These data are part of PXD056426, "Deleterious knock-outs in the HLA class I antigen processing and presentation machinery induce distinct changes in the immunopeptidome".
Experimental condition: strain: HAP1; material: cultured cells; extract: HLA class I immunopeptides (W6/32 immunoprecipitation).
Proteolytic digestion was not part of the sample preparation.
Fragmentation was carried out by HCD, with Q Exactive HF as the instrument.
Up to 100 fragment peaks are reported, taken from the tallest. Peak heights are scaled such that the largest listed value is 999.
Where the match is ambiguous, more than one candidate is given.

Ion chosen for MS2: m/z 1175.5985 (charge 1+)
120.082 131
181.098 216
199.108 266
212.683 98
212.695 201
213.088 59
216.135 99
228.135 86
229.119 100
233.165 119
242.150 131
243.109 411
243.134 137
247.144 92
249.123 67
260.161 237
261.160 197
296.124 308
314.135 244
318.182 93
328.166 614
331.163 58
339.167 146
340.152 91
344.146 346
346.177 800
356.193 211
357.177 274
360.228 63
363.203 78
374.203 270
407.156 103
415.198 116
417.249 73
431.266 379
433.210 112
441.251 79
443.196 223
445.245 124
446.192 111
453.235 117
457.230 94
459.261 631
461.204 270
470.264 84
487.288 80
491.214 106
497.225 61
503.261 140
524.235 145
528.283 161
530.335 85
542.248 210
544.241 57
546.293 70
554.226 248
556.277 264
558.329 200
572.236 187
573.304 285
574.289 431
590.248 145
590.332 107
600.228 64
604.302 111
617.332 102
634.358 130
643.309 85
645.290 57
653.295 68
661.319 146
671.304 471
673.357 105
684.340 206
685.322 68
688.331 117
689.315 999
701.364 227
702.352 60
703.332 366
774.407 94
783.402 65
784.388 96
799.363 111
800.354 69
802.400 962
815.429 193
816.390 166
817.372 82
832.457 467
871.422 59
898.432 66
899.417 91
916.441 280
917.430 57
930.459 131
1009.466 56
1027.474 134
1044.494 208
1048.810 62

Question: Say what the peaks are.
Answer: [(260.161, "y2 +QL"), (374.203, "y3 +N"), (487.288, "y4 +L"), (634.358, "y5 +F"), (832.457, "y7 +PT"), (229.119, "b2 +VE"), (344.146, "b3 +D"), (542.248, "b5 +PT"), (689.315, "b6 +F"), (802.400, "b7 +L"), (916.441, "b8 +N"), (1044.494, "b9 +Q"), (242.150, "y2-H2O"), (356.193, "y3-H2O"), (617.332, "y5-NH3"), (815.429, "y7-NH3"), (930.459, "y8-NH3"), (524.235, "b5-H2O"), (671.304, "b6-H2O"), (784.388, "b7-H2O"), (898.432, "b8-H2O"), (899.417, "b8-NH3"), (1027.474, "b9-NH3"), (661.319, "a6"), (774.407, "a7"), (296.124, "DPT-H2O internal"), (314.135, "DPT internal"), (328.166, "PTF-H2O internal"), (346.177, "PTF internal"), (459.261, "PTFL internal"), (461.204, "DPTF internal"), (503.261, "FLNQ internal"), (573.304, "PTFLN internal"), (701.364, "PTFLNQ internal"), (120.082, "immonium F")]

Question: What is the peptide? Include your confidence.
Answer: VEDPTFLNQL, probability 0.99